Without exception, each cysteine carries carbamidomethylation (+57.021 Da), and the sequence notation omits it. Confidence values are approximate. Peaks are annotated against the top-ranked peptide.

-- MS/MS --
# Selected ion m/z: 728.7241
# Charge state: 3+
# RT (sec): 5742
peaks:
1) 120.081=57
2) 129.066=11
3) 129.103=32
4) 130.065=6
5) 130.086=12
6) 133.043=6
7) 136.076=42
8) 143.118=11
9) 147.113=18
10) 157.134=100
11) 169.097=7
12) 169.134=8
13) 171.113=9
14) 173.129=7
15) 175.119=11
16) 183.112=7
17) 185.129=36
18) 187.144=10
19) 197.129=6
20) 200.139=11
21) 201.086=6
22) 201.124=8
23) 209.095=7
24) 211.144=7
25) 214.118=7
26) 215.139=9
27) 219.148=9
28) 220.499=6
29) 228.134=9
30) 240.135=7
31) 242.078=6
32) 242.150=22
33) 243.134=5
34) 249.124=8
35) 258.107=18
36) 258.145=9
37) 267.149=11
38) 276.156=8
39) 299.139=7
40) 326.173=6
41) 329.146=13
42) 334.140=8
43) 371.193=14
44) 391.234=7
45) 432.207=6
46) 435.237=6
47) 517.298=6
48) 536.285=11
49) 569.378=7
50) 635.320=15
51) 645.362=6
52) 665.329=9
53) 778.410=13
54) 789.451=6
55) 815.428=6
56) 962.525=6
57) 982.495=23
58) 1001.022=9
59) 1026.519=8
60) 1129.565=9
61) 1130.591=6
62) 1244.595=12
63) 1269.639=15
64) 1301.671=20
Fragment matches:
m/z 129.103: y1-H2O
m/z 130.086: y1-NH3
m/z 147.113: y1
m/z 157.134: a2
m/z 185.129: b2
m/z 242.150: b3
m/z 258.107: internal GAE
m/z 258.145: y2-H2O
m/z 276.156: y2
m/z 371.193: internal LGAE
m/z 517.298: y5
m/z 815.428: y15^2
m/z 962.525: b10-H2O
m/z 1301.671: y12
Best candidate: ALGAEIINTPKEEGMLGAIEK [90%]
Modifications: none | Formula: C95H162N24O32S | Error: -0.1 ppm | Share of listed intensity explained: 37% | Bond coverage: 7 of 20 | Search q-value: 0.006 | Residues the ladder does not order: A1-L2, A4-I6, I7-T9, P10-L16, G17-I19

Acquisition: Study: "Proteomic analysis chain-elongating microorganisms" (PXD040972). Sample details: organism: Clostridium kluyveri-dominated enrichment culture; material: cell pellet; medium: mineral medium. The digesting enzyme was trypsin. Instrument: Q Exactive, HCD.